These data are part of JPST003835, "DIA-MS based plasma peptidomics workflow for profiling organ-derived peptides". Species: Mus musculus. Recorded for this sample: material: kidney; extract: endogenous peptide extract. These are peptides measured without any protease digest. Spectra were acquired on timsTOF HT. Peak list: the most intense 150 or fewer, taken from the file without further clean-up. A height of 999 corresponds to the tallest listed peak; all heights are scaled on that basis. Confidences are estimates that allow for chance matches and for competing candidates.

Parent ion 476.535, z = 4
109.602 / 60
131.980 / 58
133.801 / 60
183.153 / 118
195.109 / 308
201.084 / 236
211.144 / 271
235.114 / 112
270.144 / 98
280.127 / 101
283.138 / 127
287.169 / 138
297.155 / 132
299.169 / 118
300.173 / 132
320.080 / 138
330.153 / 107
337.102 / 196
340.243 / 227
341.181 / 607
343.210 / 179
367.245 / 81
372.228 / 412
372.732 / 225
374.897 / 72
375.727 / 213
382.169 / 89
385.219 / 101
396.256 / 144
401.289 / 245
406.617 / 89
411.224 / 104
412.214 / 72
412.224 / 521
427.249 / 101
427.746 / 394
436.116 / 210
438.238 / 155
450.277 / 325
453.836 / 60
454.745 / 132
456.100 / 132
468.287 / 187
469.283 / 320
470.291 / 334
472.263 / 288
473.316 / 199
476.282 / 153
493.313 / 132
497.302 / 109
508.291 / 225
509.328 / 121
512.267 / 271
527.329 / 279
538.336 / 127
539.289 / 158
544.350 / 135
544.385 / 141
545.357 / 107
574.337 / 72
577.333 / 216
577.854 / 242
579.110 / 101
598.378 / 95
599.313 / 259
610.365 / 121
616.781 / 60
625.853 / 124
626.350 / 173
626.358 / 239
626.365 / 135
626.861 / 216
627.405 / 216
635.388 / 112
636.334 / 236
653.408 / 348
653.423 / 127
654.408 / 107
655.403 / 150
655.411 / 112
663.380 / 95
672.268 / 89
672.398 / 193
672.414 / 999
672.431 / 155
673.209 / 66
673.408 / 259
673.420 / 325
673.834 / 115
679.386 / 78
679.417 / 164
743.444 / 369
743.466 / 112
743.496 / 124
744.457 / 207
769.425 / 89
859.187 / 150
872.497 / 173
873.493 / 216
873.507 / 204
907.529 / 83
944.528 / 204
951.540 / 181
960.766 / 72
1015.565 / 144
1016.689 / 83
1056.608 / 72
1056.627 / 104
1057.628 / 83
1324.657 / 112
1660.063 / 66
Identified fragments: 473.316 -> y4, 544.350 -> y5 +A, 672.414 -> y7 +GA, 743.444 -> y8 +A, 372.228 -> y8^2, 872.497 -> y9 +E, 472.263 -> y10^2 +A, 1056.608 -> y11 +L, 577.333 -> y12^2 +P, 385.219 -> y12^3, 625.853 -> y13^2 +P, 653.408 -> b7, 375.727 -> b8^2 +P, 527.329 -> y5-17, 427.746 -> y9-18^2, 907.529 -> y19-18^2, 493.313 -> b5-18, 635.388 -> b7-18, 270.144 -> internal-PTA, 341.181 -> internal-PTAA, 411.224 -> internal-PLAE, 372.732 -> y8^2+i, 626.350 -> y13^2+i, 654.408 -> b7+i
Match: AIKPTAAPPLAEAGAAKGLR
Match probability: 90%
Intensity explained: 31%
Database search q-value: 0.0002
Taxon: Mus musculus
Precursor neutral mass: 1902.111 Da